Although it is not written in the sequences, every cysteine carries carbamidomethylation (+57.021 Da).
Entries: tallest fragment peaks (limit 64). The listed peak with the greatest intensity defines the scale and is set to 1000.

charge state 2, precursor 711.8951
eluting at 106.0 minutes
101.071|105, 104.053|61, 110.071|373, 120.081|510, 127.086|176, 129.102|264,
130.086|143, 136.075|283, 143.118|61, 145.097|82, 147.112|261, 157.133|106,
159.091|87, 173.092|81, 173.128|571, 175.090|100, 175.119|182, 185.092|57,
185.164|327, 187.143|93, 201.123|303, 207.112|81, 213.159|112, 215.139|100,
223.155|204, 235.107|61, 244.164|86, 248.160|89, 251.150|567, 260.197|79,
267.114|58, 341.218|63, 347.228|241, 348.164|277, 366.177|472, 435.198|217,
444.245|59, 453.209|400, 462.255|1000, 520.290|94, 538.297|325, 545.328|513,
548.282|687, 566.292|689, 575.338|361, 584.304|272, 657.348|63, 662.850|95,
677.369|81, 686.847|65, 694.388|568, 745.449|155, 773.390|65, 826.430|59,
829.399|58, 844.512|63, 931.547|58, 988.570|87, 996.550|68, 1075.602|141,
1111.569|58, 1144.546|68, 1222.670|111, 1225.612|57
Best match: TVFSGSVSIPSITK, very strong, 99%
Theoretical neutral mass: 1421.7766 Da
Mass error: -0.7 ppm
Explained intensity: 27%
Bond coverage: 9 of 13
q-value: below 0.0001
Neutral mass: 1421.776 Da
Fragment matches:
m/z 173.128: a2
m/z 545.328: y5
m/z 120.081: imm. F
m/z 538.297: y11++
m/z 201.123: b2
m/z 129.102: y1-H2O
m/z 147.112: y1
m/z 745.449: y7
m/z 130.086: y1-NH3
m/z 1075.602: y11
m/z 1222.670: y12
m/z 248.160: y2
m/z 988.570: y10
m/z 844.512: y8
m/z 931.547: y9

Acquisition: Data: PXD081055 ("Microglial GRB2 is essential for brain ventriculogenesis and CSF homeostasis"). The sample comes from Mus musculus. Proteolysis was carried out with trypsin. The instrument in this experiment was Q Exactive Plus; ions were fragmented by HCD.